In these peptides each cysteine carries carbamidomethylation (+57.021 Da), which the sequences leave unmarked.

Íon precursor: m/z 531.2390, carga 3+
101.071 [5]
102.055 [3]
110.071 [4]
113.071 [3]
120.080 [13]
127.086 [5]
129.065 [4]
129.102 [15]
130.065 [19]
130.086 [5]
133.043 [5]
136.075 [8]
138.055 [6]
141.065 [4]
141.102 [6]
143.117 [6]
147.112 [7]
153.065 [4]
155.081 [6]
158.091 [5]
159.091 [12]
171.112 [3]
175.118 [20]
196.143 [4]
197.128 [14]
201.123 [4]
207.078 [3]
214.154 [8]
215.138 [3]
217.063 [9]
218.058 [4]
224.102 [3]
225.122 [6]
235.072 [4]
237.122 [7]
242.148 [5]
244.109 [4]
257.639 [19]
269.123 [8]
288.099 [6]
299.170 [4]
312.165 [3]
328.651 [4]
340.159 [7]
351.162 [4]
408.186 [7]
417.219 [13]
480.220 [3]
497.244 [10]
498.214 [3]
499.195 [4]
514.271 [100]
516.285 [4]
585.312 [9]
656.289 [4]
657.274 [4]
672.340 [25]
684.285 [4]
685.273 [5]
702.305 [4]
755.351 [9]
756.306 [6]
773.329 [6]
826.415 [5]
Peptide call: QLGCGWAM[+15.9949]SAPGNAR [firm, 99%]
Elemental formula: C65H102N22O21S2
Mass error: -5.0 ppm
Intensity explained: 64%
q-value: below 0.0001
Observed mass: 1590.695 Da
Stretches of unproven order: Q1-L2, C4-W6, A7-M8, G12-A14
Fragment ions:
y5: 514.271
y7: 672.340
y1: 175.118
y5++: 257.639
y4: 417.219
Imm-W: 159.091
y5-NH3: 497.244
internal M[+15.9949]S-H2O: 217.063
y6: 585.312
a2: 214.154
internal PGN: 269.123
internal APGN: 340.159
internal PG: 155.081
b2-NH3: 225.122
internal LG-CO: 143.117
b7-NH3: 756.306
y1-NH3: 158.091
b6-NH3: 685.273
internal PG-CO: 127.086
a1: 101.071
b2: 242.148
y9-CH4SO: 826.415
Imm-C(cam): 133.043
b6-H2O: 684.285
internal GC: 218.058
b3: 299.170
internal GW: 244.109
b6: 702.305
internal M[+15.9949]S: 235.072
b5-NH3: 499.195
b5-H2O: 498.214
internal M[+15.9949]S-CO: 207.078
internal LG: 171.112

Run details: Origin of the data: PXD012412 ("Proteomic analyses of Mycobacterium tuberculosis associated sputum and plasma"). The study covers Mycobacterium tuberculosis and Homo sapiens. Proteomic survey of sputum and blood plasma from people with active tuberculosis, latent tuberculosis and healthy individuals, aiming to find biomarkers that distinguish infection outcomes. Sample details: extract: FASP tryptic digest. Protease used: trypsin. Mass spectrometer Q Exactive, fragmentation HCD.